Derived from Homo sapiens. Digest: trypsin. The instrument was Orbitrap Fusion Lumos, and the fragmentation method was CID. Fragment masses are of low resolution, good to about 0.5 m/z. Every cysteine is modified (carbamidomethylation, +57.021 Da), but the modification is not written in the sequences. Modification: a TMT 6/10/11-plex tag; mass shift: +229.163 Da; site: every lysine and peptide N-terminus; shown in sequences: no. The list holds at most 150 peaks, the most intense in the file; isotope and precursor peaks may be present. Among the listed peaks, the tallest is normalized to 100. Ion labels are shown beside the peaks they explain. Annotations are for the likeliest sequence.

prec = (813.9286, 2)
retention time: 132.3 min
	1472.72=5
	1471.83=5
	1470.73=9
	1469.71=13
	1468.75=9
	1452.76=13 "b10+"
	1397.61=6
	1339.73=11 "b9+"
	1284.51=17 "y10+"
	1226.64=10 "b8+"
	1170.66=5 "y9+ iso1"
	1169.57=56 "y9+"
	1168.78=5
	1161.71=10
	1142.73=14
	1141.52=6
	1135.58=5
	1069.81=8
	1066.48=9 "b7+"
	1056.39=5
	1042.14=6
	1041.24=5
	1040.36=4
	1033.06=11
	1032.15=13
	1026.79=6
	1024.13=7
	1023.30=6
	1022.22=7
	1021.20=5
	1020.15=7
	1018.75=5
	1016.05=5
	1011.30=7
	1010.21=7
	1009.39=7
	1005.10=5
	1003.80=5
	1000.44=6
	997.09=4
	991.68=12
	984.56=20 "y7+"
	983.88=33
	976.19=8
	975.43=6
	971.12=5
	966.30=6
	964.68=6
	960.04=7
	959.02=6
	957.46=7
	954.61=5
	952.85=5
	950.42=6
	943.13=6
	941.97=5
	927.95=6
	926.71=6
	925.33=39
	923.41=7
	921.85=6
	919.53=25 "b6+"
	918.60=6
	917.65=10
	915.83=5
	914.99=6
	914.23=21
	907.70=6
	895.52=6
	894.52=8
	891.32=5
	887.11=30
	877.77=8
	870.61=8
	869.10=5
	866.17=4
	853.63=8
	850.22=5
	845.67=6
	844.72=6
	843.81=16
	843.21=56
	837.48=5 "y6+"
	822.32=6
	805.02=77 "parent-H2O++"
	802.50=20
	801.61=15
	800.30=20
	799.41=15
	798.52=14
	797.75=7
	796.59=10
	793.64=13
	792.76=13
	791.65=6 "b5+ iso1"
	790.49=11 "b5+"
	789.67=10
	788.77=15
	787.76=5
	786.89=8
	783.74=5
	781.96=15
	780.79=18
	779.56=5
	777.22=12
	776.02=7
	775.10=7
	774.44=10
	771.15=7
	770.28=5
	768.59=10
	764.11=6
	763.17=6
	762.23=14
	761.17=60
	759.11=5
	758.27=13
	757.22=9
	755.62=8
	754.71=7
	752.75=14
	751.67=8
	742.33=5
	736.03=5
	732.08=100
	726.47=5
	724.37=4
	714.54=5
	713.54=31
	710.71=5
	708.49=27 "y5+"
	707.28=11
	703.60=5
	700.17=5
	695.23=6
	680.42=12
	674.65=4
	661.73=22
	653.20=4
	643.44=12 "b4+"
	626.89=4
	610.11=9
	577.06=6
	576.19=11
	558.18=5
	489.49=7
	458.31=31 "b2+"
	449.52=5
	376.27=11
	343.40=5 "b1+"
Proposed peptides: {"LDGQFEFCLLR": "very strong, 99%"}
Modified residues: only the fixed ones; Chemical formula: C71[13C]4H116N17[15N]O20S; Monoisotopic mass: 1625.8439 Da; Share of listed intensity explained: 20%; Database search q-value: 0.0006; Neutral mass: 1625.843 Da; Stretches of unproven order: G3-Q4